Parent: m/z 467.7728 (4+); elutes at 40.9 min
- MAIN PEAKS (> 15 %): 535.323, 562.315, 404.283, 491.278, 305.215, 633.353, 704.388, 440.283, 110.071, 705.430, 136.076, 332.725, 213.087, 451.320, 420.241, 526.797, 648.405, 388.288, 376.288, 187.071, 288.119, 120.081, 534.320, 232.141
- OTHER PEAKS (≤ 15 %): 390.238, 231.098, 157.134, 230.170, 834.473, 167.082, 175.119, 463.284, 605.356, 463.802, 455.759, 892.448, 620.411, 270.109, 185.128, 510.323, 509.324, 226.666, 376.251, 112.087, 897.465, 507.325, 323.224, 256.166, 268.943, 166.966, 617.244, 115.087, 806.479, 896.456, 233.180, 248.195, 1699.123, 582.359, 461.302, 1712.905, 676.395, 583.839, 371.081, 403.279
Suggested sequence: (+304.21)-DAAAALAAMNGRK(+304.21) 99%
Bond coverage: 7 of 12
Protein match: Nucleolysin TIAR (TIAL1, Q01085)
Residues: 60-72
Measured neutral mass: 1867.062 Da
Order taken from the database: L6-N10, G11-R12
Assignments: 112.087 immonium R-NH3 | 256.166 internal AAL | 305.215 intact tag | 332.725 y3++ | 420.241 b1 | 451.320 y1 | 463.284 a2 | 491.278 b2 | 534.320 a3 | 562.315 b3 | 605.356 a4 | 633.353 b4 | 676.395 a5 | 704.388 b5

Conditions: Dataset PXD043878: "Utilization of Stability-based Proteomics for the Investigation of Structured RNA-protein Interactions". The sample originates from Homo sapiens. Recorded for this sample: strain: LNCaP; material: nuclear lysate. For digestion, trypsin was used. Fragmentation was carried out by HCD, with Orbitrap Exploris 480 as the instrument.